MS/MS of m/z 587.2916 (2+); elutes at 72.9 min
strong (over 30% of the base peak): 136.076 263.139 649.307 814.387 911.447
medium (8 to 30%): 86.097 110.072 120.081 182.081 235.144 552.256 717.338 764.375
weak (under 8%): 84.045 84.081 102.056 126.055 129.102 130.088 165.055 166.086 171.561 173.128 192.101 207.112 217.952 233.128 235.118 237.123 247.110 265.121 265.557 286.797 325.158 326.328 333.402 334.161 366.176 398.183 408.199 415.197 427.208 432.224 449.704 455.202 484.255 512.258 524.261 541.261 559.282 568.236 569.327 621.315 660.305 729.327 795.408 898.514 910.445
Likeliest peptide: VYPPGPYHPF
Confidence: firm
Molecular formula: C60H76N12O13 | Intensity explained: 76% | From protein: Neurosecretory protein VGF (VGF, O15240) | Position in protein: 537-546 | Species: Homo sapiens | Neutral mass: 1172.569 Da
Peak assignments:
y1: 166.086
y5: 660.305
y6: 717.338
y7: 814.387
b2: 263.139
b8: 911.447
a2: 235.144
internal HP: 235.118
internal PYH: 398.183
internal YPPG: 415.197
internal GPYH: 455.202
internal PGPYH: 552.256
internal PPGPYH: 649.307
imm. H: 110.072
imm. F: 120.081
imm. Y: 136.076

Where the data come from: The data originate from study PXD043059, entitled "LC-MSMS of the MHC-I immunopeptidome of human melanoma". Sample origin: Homo sapiens. The sample: extract: MHC class I immunoprecipitated peptides. Digestion protocol: none (no protease). The data come from orbitrap.